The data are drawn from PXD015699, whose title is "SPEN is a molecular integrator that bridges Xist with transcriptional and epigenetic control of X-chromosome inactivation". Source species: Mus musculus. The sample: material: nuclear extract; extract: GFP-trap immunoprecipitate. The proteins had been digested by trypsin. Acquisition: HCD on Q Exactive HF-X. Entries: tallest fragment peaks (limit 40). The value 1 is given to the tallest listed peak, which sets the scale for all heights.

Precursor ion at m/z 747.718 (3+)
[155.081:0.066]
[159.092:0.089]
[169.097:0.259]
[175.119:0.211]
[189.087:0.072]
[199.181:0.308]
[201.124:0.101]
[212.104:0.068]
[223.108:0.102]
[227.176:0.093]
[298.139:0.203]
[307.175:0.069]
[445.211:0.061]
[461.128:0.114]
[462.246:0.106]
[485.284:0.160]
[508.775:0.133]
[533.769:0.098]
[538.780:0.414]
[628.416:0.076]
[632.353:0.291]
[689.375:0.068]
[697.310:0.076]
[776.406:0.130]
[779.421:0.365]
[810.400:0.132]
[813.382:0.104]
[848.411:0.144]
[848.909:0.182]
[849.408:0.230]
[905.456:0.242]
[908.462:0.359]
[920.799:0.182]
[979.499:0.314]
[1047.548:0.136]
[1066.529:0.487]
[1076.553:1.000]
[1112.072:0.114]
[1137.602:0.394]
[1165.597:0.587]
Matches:
1. AGGPGLERAEAGVPAEFGIWTR: 90%
Monoisotopic mass: 2240.1338 Da; Bond coverage: 8 of 21; Species: Mus musculus; Order taken from the database: A1-G12, G18-I19, W20-T21
Identified fragments: int(GP) at 155.081; immonium W at 159.092; int(PA) at 169.097; y1 at 175.119; int(GGP) at 212.104; int(PAE) at 298.139; int(PAEF) at 445.211; y3 at 462.246; b12++ at 533.769; y9++ at 538.780; y5 at 632.353; y6 at 779.421; y7 at 908.462; y8 at 979.499; b12 at 1066.529; y9 at 1076.553; a13 at 1137.602; b13 at 1165.597